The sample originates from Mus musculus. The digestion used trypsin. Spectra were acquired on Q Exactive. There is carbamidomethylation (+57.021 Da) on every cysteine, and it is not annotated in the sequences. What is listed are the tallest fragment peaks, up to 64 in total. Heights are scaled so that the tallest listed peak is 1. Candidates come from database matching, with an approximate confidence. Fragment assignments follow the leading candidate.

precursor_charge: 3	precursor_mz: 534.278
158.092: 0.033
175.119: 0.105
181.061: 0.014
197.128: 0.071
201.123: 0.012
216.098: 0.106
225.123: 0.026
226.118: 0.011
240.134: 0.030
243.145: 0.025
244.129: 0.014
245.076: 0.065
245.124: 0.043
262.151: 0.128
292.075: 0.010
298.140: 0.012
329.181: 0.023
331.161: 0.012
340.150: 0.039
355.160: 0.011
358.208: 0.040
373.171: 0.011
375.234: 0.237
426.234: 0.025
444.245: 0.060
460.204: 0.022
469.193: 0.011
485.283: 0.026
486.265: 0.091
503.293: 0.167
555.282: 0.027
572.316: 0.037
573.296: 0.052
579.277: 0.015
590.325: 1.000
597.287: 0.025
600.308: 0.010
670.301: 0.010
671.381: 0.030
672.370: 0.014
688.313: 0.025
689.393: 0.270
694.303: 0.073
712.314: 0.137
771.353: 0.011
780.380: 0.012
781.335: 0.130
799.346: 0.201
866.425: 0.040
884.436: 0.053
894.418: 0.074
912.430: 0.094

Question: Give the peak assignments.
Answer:
590.325: y5
689.393: y6
375.234: y3
799.346: b7
503.293: y4
712.314: b6
781.335: b7-H2O
262.151: y2
216.098: internal SQ
175.119: y1
912.430: b8
486.265: y4-NH3
894.418: b8-H2O
694.303: b6-H2O
197.128: a2
245.076: internal DE
444.245: internal KDSL
884.436: a8
573.296: y5-NH3
245.124: y2-NH3
358.208: y3-NH3
340.150: b3
572.316: y5-H2O
158.092: y1-NH3
671.381: y6-H2O
225.123: b2
485.283: y4-H2O
597.287: b5
243.145: y4-H2O²⁺
329.181: internal SQL
460.204: internal EKDS
579.277: b5-H2O
244.129: internal KD
672.370: y6-NH3
201.123: internal SL
331.161: internal KDS
373.171: internal DEK
355.160: internal DEK-H2O
469.193: b4
771.353: a7

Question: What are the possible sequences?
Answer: [Gln->pyro-Glu]-QLDEKDSLVSQLSR [0.99]

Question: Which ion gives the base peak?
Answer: m/z 590.325: y5, the last 5 residues (SQLSR), charge 1+.

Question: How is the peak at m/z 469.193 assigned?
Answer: m/z 469.193 is due to b4, that is, the first 4 residues (QLDE), charge 1+.

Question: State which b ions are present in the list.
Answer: b2, b3, b4, b5, b6, b7 and b8.

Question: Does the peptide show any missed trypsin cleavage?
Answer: 1 missed, following K5.